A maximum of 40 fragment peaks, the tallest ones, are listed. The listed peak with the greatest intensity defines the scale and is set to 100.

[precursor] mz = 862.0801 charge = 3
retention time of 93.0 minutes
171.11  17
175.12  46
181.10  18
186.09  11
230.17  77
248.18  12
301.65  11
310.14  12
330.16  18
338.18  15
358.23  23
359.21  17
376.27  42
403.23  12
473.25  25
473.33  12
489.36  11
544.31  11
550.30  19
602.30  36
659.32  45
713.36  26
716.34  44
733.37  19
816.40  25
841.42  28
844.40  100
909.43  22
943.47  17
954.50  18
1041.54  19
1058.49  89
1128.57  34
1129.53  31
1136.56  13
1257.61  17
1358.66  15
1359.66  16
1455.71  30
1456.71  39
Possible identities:
1. (tmt)-ENEGGQVDAPTESSIQYFLDR - near certain, 99%
Molecular formula: C108[13C]4H171N28[15N]O41 | Theoretical neutral mass: 2583.2292 Da | Error: -4.1 ppm | Share of listed intensity explained: 77% | Backbone bonds with an ion: 19 of 20 | Taxon: Drosophila melanogaster | Measured neutral mass: 2583.218 Da | Order not shown by the fragments: L19-D20
Marked peaks: y1 (175.12), int(GQ) (186.09), intact tag (230.17), b1 (359.21), y3 (403.23), b2 (473.25), y4 (550.30), b3 (602.30), b4 (659.32), y5 (713.36), b5 (716.34), a6 (816.40), y6 (841.42), b6 (844.40), b7 (943.47), y7 (954.50), y8 (1041.54), b8 (1058.49), y9 (1128.57), b9 (1129.53), y10 (1257.61), y11 (1358.66), y11 M+1 (1359.66), y12 (1455.71), y12 M+1 (1456.71)

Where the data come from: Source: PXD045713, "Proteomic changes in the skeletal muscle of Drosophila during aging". Organism of origin: Drosophila melanogaster. The peptides come from proteins digested with trypsin. The measurements used Orbitrap Fusion as the mass spectrometer and HCD for fragmentation.